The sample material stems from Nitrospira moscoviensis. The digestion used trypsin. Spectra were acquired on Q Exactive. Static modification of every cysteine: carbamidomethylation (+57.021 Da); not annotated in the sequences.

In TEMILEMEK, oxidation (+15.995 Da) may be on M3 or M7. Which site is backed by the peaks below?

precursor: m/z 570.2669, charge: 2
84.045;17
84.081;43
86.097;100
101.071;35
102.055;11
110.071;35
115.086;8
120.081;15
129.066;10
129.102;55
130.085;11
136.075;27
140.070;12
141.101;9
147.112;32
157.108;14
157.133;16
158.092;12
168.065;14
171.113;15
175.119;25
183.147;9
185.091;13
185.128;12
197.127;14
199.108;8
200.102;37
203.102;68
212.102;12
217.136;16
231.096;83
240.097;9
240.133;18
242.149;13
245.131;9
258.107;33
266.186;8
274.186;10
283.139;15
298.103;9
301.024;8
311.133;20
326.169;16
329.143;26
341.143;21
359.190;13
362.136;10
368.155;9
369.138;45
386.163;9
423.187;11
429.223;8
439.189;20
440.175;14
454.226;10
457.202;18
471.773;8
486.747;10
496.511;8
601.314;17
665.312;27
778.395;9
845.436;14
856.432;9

M7 bears the modification, and the peptide is TEMILEM(ox)EK. Judged by b3 at 362.136, y3 at 423.187 and y5 at 665.312, the fit is to M7 and not to M3.

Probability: 99%
Labelled peaks: {"147.112": "y1", "423.187": "y3", "665.312": "y5", "778.395": "y6", "231.096": "b2", "362.136": "b3", "129.102": "y1-18", "130.085": "y1-17", "359.190": "y3-64", "601.314": "y5-64", "845.436": "y7-64", "203.102": "a2", "84.045": "imm. E-18", "84.081": "imm. K-17", "86.097": "imm. L/I", "102.055": "imm. E"}